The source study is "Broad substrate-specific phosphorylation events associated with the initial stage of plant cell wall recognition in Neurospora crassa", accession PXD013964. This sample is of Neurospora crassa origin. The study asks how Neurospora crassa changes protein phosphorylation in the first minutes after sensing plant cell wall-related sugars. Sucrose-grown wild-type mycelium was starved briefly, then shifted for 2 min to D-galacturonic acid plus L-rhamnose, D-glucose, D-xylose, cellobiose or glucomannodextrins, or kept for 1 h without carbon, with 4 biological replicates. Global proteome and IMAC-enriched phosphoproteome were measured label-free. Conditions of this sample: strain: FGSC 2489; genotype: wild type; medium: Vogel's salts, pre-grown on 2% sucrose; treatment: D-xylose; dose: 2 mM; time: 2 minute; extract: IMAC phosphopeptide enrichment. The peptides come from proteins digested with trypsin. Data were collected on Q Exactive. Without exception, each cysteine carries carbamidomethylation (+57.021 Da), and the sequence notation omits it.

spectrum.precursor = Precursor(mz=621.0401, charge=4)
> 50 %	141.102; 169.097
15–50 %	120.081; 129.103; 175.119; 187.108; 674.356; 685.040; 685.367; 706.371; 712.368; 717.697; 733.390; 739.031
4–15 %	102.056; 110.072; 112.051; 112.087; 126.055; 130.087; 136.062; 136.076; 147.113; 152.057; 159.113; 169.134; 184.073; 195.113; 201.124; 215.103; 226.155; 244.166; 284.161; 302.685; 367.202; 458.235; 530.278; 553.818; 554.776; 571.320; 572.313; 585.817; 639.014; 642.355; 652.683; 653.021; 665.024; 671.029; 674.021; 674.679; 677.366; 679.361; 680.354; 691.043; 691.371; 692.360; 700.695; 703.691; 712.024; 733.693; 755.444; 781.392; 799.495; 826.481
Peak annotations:
| m/z | ion |
|---|---|
| 110.072 | H immonium |
| 112.087 | R-NH3 immonium |
| 141.102 | a2 |
| 169.097 | b2 |
| 175.119 | y1 |
| 781.392 | y6 |
Leading candidate: APPPGM(ox)VRPPPRS(ph)PS(ph)PDRTHR - 0.30; else APPPGM(ox)VRPPPRS(ph)PSPDRT(ph)HR - 0.15; else APPPGM(ox)VRPPPRSPS(ph)PDRT(ph)HR - 0.15; else something unlisted - 0.40
Localization is not certain.